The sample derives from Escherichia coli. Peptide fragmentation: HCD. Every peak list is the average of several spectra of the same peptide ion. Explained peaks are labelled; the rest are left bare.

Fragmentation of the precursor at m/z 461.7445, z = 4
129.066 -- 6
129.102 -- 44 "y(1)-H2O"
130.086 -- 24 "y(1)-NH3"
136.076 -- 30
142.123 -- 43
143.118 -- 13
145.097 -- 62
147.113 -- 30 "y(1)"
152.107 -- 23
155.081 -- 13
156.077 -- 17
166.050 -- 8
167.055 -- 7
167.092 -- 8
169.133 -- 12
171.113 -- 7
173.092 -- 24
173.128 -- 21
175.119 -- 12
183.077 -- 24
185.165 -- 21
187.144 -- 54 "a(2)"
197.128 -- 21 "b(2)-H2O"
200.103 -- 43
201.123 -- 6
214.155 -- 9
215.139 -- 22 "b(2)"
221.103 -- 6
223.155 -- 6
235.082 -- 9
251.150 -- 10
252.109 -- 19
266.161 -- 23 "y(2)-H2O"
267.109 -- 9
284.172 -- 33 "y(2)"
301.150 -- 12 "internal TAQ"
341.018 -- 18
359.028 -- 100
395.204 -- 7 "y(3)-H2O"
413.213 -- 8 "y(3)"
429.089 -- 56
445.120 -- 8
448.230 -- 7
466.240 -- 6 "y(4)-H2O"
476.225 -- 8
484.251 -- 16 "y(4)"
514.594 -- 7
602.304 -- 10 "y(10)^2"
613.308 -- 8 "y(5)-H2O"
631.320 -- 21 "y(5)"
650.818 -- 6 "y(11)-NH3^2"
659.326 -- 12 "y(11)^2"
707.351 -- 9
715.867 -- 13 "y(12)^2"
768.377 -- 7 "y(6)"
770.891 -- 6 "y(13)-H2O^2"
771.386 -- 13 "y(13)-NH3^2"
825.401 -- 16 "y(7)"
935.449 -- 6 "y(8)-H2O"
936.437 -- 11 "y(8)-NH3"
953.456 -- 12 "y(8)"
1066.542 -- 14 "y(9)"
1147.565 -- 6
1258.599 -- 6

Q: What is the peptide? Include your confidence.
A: LTAQINHLQGHFAEHK, probability 0.99

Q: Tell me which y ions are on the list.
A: y1, y2, y3, y4, y5, y6, y7, y8, y9, y10, y11 and y12.

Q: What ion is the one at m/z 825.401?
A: mz=825.401; ion=y(7); description=the last 7 residues (GHFAEHK), charge 1+